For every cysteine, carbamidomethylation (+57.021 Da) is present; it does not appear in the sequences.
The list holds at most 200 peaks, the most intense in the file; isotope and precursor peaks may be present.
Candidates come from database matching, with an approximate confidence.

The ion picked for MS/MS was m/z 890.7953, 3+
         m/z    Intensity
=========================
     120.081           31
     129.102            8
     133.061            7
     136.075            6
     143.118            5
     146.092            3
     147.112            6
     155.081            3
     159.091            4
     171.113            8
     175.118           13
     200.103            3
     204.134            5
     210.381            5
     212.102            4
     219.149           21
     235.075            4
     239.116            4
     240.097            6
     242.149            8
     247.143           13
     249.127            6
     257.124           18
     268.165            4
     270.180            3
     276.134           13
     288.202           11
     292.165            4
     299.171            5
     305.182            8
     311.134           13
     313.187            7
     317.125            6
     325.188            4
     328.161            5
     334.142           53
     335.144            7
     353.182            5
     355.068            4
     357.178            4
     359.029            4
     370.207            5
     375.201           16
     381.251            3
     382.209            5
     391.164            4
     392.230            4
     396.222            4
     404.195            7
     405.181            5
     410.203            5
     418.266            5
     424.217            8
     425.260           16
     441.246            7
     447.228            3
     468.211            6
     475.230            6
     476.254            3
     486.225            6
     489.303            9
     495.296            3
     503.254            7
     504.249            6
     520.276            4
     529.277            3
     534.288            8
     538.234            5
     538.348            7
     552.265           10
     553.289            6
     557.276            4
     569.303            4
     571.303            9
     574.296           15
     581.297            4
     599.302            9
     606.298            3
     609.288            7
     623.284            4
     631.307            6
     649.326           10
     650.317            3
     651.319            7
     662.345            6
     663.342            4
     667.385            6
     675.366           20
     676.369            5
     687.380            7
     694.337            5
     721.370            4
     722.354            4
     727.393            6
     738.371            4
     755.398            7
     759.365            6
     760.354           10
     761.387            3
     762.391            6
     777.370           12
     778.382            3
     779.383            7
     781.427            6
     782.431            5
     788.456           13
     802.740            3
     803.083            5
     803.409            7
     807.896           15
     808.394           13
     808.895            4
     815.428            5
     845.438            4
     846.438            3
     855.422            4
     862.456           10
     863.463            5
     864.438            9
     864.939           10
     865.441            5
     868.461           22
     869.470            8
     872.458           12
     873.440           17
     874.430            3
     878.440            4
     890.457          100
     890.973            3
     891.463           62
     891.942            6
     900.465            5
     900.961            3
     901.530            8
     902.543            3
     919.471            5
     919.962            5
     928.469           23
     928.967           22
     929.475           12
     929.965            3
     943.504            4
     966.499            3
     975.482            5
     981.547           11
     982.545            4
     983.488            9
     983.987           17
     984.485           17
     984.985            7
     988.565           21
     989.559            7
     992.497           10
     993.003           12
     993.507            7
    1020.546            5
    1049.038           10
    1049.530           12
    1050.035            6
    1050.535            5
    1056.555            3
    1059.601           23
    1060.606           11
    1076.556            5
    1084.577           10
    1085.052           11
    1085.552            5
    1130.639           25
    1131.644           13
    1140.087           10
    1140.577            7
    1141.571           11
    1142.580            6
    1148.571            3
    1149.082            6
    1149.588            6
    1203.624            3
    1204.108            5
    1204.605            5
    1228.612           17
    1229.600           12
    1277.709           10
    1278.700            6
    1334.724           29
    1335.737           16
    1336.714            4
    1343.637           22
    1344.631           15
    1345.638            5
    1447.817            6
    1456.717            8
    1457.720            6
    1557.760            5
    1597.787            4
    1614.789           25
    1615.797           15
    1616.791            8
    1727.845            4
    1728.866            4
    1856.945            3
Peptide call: VFQQALQGAIGTLN[Deamidated]SCLSNELHLR 98%
Modified residues: deamidation on N14; Theoretical neutral mass: 2669.3595 Da; Matched intensity: 41%; Bonds covered: 22 of 23; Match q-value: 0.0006; From protein: ATP synthase subunit b, chloroplastic (atpF, P56759); Position in protein: 144-167; Protein's organism: Arabidopsis thaliana; Neutral mass: 2669.364 Da
Labelled peaks:
175.12 y1
288.20 y2
425.26 y3
538.35 y4
667.39 y5
781.43 y6
868.46 y7
981.55 y8
1141.57 y9
1228.61 y10
1343.64 y11
1456.72 y12
1557.76 y13
779.38 y13²⁺
1614.79 y14
807.90 y14²⁺
864.44 y15²⁺
928.47 y17²⁺
992.50 y18²⁺
1049.04 y19²⁺
247.14 b2
375.20 b3
503.25 b4
574.30 b5
687.38 b6
872.46 b8
943.50 b9
325.19 y5-H2O²⁺
382.21 y6-H2O²⁺
606.30 y10-NH3²⁺
919.96 y17-NH3²⁺
983.49 y18-H2O²⁺
983.99 y18-NH3²⁺
1204.11 y22-NH3²⁺
557.28 b5-NH3
219.15 a2
143.12 internal IG-CO
171.11 internal IG
200.10 internal QA
242.15 internal LQ
257.12 internal QQ
276.13 internal FQ
299.17 internal LQG
313.19 internal QAL
328.16 internal QQA
357.18 internal NEL
370.21 internal ALQG
441.25 internal QQAL
475.23 internal FQQA
120.08 imm(F)
782.43 y6+i
808.39 y14²⁺+i
808.90 y14²⁺+2i
864.94 y15²⁺+i
865.44 y15²⁺+2i
869.47 y7+i
928.97 y17²⁺+i
929.48 y17²⁺+2i
982.55 y8+i
984.49 y18-NH3²⁺+i
984.99 y18-NH3²⁺+2i
993.00 y18²⁺+i
993.51 y18²⁺+2i
1049.53 y19²⁺+i
1050.04 y19²⁺+2i
1050.54 y19²⁺+3i
1142.58 y9+i
1204.61 y22-NH3²⁺+i
1344.63 y11+i
1345.64 y11+2i
1457.72 y12+i
1615.80 y14+i
1616.79 y14+2i

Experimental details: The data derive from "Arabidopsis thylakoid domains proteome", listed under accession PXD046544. Taxonomy: Arabidopsis thaliana. Sample details: strain: Col-0; genotype: wild type; material: thylakoid stroma lamellae fraction. Enzyme: trypsin. The measurements used Q Exactive as the mass spectrometer and HCD for fragmentation.